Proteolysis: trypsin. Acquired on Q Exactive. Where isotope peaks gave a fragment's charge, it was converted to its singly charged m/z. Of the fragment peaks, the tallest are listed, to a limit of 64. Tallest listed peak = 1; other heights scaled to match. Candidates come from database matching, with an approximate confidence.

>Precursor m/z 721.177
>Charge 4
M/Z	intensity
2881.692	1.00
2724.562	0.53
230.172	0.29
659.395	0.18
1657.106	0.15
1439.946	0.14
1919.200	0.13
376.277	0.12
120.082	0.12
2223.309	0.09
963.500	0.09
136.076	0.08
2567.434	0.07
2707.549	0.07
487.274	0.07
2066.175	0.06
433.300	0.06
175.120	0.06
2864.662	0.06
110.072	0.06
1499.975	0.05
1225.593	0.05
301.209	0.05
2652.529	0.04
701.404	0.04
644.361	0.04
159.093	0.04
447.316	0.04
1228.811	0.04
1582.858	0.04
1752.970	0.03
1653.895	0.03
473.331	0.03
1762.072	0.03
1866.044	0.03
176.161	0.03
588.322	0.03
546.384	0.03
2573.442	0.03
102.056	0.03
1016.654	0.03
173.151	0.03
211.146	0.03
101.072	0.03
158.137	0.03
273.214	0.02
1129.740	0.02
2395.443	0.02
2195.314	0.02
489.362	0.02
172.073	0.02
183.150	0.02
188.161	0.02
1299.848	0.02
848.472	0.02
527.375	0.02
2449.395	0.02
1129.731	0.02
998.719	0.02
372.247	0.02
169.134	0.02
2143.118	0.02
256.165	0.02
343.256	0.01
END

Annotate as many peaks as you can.
parent 2881.69 | whole tag 230.17 | y4 659.40 | y9 1657.11 | y11 1919.20 | y1 376.28 | immonium F 120.08 | b14 2223.31 | b7 963.50 | b3 487.27 | y2 433.30 | b9 1225.59 | b1 301.21 | b5 701.40 | y7 1228.81 | b10 1582.86 | b12 1752.97 | b11 1653.90 | b13 1866.04 | b4 588.32 | immonium E 102.06 | y5 1016.65 | a1 273.21 | y15 2395.44 | a14 2195.31 | y8 1299.85 | b6 848.47 | b16 2449.40 | y6 1129.73 | b2 372.25

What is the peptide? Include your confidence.
[TMT6plex]-AADTLFDFDK[TMT6plex]AVLK[TMT6plex]PEGK[TMT6plex]
Conf.: very strong
Competing matches: none close